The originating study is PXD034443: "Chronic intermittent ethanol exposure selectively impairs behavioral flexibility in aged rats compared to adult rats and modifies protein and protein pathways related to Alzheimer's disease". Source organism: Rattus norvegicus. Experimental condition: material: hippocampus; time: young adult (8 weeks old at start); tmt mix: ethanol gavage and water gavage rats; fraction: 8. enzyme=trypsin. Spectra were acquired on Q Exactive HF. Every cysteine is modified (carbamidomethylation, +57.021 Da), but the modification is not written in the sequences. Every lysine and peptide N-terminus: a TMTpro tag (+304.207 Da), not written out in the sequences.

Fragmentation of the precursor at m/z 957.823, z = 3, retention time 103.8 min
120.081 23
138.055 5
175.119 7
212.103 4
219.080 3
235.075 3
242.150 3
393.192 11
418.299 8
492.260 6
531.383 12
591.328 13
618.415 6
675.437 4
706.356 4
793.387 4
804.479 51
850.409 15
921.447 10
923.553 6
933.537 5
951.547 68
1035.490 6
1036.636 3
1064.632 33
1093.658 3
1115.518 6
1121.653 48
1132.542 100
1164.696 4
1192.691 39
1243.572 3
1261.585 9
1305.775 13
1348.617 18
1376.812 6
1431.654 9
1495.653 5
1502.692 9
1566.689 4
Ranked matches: {"LISGEFIGALAM[Oxidation]SEPNAGSDVVSMR": "99%"}
Formula: C117[13C]7H204N30[15N]2O41S2
Calculated mass: 2870.4479 Da
Cleavages seen: 23 of 24
Organism: Rattus norvegicus
Order not fixed by the main ion series: S23-M24
Fragment annotation: 175.119 = y1 | 393.192 = y3 | 492.260 = y4 | 591.328 = y5 | 706.356 = y6 | 793.387 = y7 | 850.409 = y8 | 921.447 = y9 | 1035.490 = y10 | 1132.542 = y11 | 1261.585 = y12 | 1348.617 = y13 | 1495.653 = y14 | 1566.689 = y15 | 418.299 = b1 | 531.383 = b2 | 618.415 = b3 | 675.437 = b4 | 804.479 = b5 | 951.547 = b6 | 1064.632 = b7 | 1121.653 = b8 | 1192.691 = b9 | 1305.775 = b10 | 1376.812 = b11 | 1115.518 = y11-NH3 | 1243.572 = y12-H2O | 1431.654 = y14-CH4SO | 1502.692 = y15-CH4SO | 933.537 = b6-H2O | 923.553 = a6 | 1036.636 = a7 | 1093.658 = a8 | 1164.696 = a9 | 212.103 = int PN | 219.080 = int AM[Oxidation] | 235.075 = int M[Oxidation]S | 242.150 = int IGA | 120.081 = imm F